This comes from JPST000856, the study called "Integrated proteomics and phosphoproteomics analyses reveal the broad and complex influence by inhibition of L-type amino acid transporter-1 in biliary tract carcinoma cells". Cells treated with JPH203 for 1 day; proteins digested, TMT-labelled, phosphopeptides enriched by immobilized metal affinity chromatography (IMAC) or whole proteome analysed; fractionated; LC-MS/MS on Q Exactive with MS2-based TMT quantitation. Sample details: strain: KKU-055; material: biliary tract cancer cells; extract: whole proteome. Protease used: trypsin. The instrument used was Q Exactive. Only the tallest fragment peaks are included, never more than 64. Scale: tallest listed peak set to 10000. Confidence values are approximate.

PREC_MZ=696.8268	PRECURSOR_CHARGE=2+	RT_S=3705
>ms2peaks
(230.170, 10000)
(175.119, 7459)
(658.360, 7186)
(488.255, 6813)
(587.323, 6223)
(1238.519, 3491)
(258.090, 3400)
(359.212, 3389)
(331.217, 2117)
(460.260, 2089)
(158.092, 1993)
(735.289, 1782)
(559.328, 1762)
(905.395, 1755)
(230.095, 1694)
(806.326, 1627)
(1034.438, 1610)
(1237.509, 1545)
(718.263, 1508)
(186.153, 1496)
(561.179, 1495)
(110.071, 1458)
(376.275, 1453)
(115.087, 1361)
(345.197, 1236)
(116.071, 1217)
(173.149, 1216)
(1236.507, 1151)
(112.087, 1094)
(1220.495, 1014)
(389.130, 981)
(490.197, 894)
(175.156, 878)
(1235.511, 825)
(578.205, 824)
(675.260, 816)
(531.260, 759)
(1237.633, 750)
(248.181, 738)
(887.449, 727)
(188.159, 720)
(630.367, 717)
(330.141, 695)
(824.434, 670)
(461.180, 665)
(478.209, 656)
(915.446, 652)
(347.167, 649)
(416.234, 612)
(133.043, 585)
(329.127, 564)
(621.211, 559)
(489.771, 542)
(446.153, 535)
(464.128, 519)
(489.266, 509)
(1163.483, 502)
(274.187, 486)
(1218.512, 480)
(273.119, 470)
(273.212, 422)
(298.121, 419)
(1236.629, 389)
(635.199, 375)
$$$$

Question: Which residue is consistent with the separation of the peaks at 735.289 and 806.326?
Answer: Observed difference: 71.037. Matching residue: alanine (A). Residue mass: 71.037.

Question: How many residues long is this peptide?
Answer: Residue count: 10.

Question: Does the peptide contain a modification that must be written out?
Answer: Yes. To be listed: a TMT 6/10/11-plex tag on the N-terminus and carbamidomethylation on C6.

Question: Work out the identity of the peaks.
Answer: 175.12 -> y1; 347.17 -> y3; 478.21 -> y4; 735.29 -> y6; 806.33 -> y7; 905.40 -> y8; 1034.44 -> y9; 359.21 -> b1; 488.26 -> b2; 587.32 -> b3; 658.36 -> b4; 915.45 -> b6; 158.09 -> y1-NH3; 273.12 -> y2-NH3; 330.14 -> y3-NH3; 461.18 -> y4-NH3; 621.21 -> y5-NH3; 718.26 -> y6-NH3; 331.22 -> a1; 460.26 -> a2; 559.33 -> a3; 630.37 -> a4; 887.45 -> a6; 230.10 -> internal PC(+57.02)-CO; 258.09 -> internal PC(+57.02); 329.13 -> internal APC(+57.02); 389.13 -> internal PC(+57.02)M; 446.15 -> internal PC(+57.02)MG; 464.13 -> internal C(+57.02)MGD; 561.18 -> internal PC(+57.02)MGD; 112.09 -> Imm-R-NH3; 133.04 -> Imm-C(cam); 230.17 -> whole tag

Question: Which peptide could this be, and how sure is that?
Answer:
  (+229.16)-EEVAPC(+57.02)MGDR, 99%

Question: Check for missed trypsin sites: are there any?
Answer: No missed sites.

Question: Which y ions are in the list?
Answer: y1, y3, y4, y6, y7, y8 and y9.

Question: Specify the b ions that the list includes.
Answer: b1, b2, b3, b4 and b6.

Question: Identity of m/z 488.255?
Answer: Identity of m/z 488.255: b2 - the first 2 residues (EE), charge 1+.